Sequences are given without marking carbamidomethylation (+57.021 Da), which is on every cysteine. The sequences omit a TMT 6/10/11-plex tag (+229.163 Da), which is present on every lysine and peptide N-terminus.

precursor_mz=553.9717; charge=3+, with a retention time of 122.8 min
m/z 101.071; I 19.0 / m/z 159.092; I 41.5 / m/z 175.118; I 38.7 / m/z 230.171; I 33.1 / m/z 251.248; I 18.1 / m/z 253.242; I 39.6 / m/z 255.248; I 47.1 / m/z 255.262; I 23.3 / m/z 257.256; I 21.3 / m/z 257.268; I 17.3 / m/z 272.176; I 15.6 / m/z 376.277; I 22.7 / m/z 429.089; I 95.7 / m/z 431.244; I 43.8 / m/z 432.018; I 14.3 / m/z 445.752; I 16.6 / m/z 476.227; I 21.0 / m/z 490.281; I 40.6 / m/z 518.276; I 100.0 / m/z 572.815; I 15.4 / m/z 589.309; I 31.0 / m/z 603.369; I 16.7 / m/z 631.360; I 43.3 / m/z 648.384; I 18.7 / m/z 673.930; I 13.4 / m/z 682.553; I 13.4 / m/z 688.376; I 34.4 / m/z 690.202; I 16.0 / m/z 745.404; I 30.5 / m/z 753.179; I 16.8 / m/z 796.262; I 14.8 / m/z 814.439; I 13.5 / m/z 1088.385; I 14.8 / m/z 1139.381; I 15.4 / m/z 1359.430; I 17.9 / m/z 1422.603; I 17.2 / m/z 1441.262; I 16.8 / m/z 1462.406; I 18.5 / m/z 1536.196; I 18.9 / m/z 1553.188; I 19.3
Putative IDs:
1. SNSLNQVVLWDR | high
PTMs: only the fixed ones
Elemental formula: C70[13C]4H119N20[15N]O22
Monoisotopic mass: 1658.8943 Da
Explained intensity: 45%
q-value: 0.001
Protein: Signal peptidase complex subunit 3 (A0A3Q2E739)
Observed mass: 1658.893 Da
Residues the ladder does not order: S1-N2, Q6-V7, W10-D11
Assignments: 175.118 (y1 +R), 476.227 (y3 +WD), 589.309 (y4 +L), 688.376 (y5 +V), 431.244 (b2 +SN), 518.276 (b3 +S), 631.360 (b4 +L), 745.404 (b5 +N), 490.281 (a3), 603.369 (a4), 101.071 (imm(Q)), 159.092 (imm(W)), 230.171 (intact tag)

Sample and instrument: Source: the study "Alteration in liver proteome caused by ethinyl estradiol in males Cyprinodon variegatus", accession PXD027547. Sample origin: Cyprinodon variegatus. Sample details: run type: fraction series; material: liver; sex: male; TMT mix: 5 ethinyl estradiol 100 ng/L pools and 5 solvent control (DMSO) pools; time: 7 days exposure. For digestion, trypsin was used. What were the spectra measured on? LTQ Orbitrap Elite.